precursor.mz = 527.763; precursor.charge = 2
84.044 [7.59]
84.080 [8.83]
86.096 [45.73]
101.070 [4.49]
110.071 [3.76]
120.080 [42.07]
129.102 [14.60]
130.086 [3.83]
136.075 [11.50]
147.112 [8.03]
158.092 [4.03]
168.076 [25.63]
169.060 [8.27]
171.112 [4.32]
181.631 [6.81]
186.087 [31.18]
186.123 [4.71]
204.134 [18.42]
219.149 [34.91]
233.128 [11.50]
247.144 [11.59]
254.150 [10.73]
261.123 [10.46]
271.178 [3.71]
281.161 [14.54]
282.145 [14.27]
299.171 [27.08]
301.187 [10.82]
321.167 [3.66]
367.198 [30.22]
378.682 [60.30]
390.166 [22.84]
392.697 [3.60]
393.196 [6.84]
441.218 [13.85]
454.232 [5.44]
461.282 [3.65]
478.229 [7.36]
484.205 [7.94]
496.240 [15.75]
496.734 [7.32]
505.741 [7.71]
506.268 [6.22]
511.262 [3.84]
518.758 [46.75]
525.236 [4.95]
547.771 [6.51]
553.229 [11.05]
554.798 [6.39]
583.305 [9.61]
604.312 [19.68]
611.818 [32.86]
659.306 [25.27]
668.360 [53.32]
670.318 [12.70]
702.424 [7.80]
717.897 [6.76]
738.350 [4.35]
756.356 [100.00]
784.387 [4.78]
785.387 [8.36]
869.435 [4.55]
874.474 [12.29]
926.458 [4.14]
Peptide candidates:
- QGIPYEYGK	0.99
PTMs: none; Intensity explained: 63%; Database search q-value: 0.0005; Residues whose order the peaks leave open: none
Matched peaks: 756.36 (y6); 378.68 (y6++); 518.76 (p-H2O++); 86.10 (immonium L/I); 186.09 (b2); 367.20 (y3); 299.17 (b3); 168.08 (b2-H2O); 659.31 (y5); 390.17 (internal PYE); 204.13 (y2); 496.24 (y4); 129.10 (y1-H2O); 281.16 (b3-H2O); 282.15 (b3-NH3); 670.32 (b6-H2O); 136.08 (immonium Y); 233.13 (internal PY-CO); 553.23 (internal PYEY); 261.12 (internal PY); 84.08 (immonium K-NH3); 169.06 (b2-NH3); 147.11 (y1); 84.04 (immonium E-H2O); 478.23 (y4-H2O); 186.12 (y2-H2O); 869.44 (y7); 101.07 (a1); 738.35 (y6-H2O); 171.11 (internal GI); 926.46 (y8); 158.09 (a2); 130.09 (y1-NH3); 271.18 (a3)

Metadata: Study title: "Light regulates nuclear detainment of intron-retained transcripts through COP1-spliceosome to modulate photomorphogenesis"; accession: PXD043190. Sample origin: Arabidopsis thaliana. Sample conditions: genotype: DCS3 overexpression (HA tag); treatment: immunoprecipitation bait DCS3 (HA tag). The digesting enzyme was trypsin. MS instrument: Orbitrap Fusion | fragmentation: HCD.